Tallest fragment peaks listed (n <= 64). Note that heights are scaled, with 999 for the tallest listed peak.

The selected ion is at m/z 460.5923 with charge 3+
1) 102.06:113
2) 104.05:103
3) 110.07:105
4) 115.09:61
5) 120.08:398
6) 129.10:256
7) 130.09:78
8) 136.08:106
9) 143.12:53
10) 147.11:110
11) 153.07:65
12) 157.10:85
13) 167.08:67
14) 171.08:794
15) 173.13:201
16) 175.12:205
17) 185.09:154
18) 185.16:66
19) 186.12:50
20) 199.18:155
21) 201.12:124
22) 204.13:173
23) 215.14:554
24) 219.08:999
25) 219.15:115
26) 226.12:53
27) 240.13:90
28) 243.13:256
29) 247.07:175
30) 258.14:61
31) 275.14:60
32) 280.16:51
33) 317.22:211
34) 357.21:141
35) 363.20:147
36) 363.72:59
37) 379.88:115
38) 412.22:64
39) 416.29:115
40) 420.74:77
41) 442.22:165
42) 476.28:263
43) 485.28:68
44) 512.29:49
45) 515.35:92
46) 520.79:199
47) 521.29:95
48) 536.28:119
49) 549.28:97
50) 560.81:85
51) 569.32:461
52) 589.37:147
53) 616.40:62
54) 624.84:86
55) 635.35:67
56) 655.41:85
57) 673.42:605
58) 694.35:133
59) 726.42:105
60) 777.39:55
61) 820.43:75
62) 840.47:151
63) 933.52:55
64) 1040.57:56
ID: IEPSINHILSTR (high)
Mods: none; Chemical formula: C60H102N18O19; Precursor error: -1.3 ppm; Backbone bonds with an ion: 8 of 11; Protein: Mitotic checkpoint serine/threonine-protein kinase BUB1 beta (BUB1B, O60566); Organism: Homo sapiens; Residues the ladder does not order: I1-E2, S4-I5, S10-T11
Peak assignments:
1) 102.06:113 "E immonium"
2) 104.05:103 "n/a"
3) 110.07:105 "H immonium"
4) 115.09:61 "n/a"
5) 120.08:398 "n/a"
6) 129.10:256 "n/a"
7) 130.09:78 "n/a"
8) 136.08:106 "n/a"
9) 143.12:53 "n/a"
10) 147.11:110 "n/a"
11) 153.07:65 "n/a"
12) 157.10:85 "n/a"
13) 167.08:67 "n/a"
14) 171.08:794 "n/a"
15) 173.13:201 "n/a"
16) 175.12:205 "y1"
17) 185.09:154 "n/a"
18) 185.16:66 "n/a"
19) 186.12:50 "n/a"
20) 199.18:155 "n/a"
21) 201.12:124 "n/a"
22) 204.13:173 "n/a"
23) 215.14:554 "a2"
24) 219.08:999 "n/a"
25) 219.15:115 "n/a"
26) 226.12:53 "n/a"
27) 240.13:90 "n/a"
28) 243.13:256 "b2"
29) 247.07:175 "n/a"
30) 258.14:61 "n/a"
31) 275.14:60 "n/a"
32) 280.16:51 "n/a"
33) 317.22:211 "n/a"
34) 357.21:141 "n/a"
35) 363.20:147 "y3"
36) 363.72:59 "y6 2+"
37) 379.88:115 "y10 3+"
38) 412.22:64 "y7-NH3 2+"
39) 416.29:115 "n/a"
40) 420.74:77 "y7 2+"
41) 442.22:165 "n/a"
42) 476.28:263 "y4"
43) 485.28:68 "n/a"
44) 512.29:49 "y9-NH3 2+"
45) 515.35:92 "n/a"
46) 520.79:199 "y9 2+"
47) 521.29:95 "n/a"
48) 536.28:119 "n/a"
49) 549.28:97 "PSINH internal"
50) 560.81:85 "y10-NH3 2+"
51) 569.32:461 "y10 2+"
52) 589.37:147 "y5"
53) 616.40:62 "n/a"
54) 624.84:86 "y11-H2O 2+"
55) 635.35:67 "n/a"
56) 655.41:85 "n/a"
57) 673.42:605 "n/a"
58) 694.35:133 "n/a"
59) 726.42:105 "y6"
60) 777.39:55 "n/a"
61) 820.43:75 "n/a"
62) 840.47:151 "y7"
63) 933.52:55 "n/a"
64) 1040.57:56 "y9"
Further peaks fit a co-eluting peptide: DMGTVVLGK [z=2] - 147.11 (y1); 204.13 (y2); 247.07 (b2); 317.22 (y3); 416.29 (y4); 515.35 (y5); 616.40 (y6); 673.42 (y7)

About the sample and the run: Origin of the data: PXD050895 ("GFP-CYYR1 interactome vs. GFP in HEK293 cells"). The biological source of the sample is Homo sapiens. Sample conditions: strain: HEK293; material: cell lysate; extract: GFP-Trap affinity pull-down. The proteins were cleaved with trypsin. Peptides were fragmented with HCD and the spectra were recorded on Q Exactive HF-X.